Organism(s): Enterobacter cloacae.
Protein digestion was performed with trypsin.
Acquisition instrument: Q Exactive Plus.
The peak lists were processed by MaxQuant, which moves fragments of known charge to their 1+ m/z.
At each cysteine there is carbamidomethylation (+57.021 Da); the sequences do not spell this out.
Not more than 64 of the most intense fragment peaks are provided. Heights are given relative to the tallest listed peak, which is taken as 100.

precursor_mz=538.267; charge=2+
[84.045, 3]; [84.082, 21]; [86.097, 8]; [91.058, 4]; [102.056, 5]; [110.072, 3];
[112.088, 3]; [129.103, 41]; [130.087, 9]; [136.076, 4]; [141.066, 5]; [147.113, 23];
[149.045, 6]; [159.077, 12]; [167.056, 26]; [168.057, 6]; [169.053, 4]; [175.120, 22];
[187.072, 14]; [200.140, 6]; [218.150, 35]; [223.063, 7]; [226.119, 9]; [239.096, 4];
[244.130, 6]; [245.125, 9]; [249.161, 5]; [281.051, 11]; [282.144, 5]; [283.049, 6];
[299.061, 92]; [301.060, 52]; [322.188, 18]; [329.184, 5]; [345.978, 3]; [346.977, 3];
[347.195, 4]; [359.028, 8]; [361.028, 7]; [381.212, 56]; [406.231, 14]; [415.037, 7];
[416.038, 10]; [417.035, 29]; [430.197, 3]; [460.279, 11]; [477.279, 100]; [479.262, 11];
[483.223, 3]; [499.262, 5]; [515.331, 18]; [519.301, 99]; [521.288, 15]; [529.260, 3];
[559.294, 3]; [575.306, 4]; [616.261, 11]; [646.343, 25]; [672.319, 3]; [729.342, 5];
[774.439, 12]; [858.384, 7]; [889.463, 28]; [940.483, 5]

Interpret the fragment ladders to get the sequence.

Precursor at m/z 538.267 and 2+, hence neutral mass 1074.519 Da.

From a start of water plus a proton (19.018), the y ions read from the C-terminal end:
y1 147.113: +128.095 = K
y2 218.150: +71.037 = A
y3 347.195: +129.045 = E
y4 460.279: +113.084 = L/I
y5 575.306: +115.027 = D
y6 646.343: +71.037 = A
y7 774.439: +128.096 = K
y8 889.463: +115.024 = D
MH+ - last y ion: 186.06 = a gap that could be W, or A + D, or E + G

b ions read from the N-terminal end; the starting point is a proton (1.007):
b? 187.072: +186.065 = a gap that could be W, or A + D, or E + G
b? 430.197: +243.125 = a gap that could be D + K, or R + S
b? 616.261: +186.064 = a gap that could be W, or A + D, or E + G
b? 729.342: +113.081 = L/I
b? 858.384: +129.042 = E
Subtract the last b ion from the whole peptide (MH+, less water): 199.13 = a gap that could be A + K

Sequence with mass gaps: {186.065}DKADLEAK. Leu and Ile weigh the same, so both are written L.

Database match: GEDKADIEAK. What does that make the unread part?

Gap 186.065 -> GE (186.064)
Total: 1074.519 Da calculated, 1074.519 Da from the precursor.

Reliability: very strong, 99%
Interpreted peaks:
ion	m/z
y1-H2O	129.103
y2	218.150
y8	889.463
y6	646.343
y1	147.113
immonium K-NH3	84.082
b2	187.072
y7	774.439
a2	159.077
b6	616.261
y4	460.279
y1-NH3	130.087
immonium L/I	86.097
b8	858.384
y2-H2O	200.140
immonium E	102.056
y3-H2O	329.184
b7	729.342
y3	347.195
y5	575.306
parent-H2O++	529.260
b5-H2O	483.223
b4	430.197
immonium E-H2O	84.045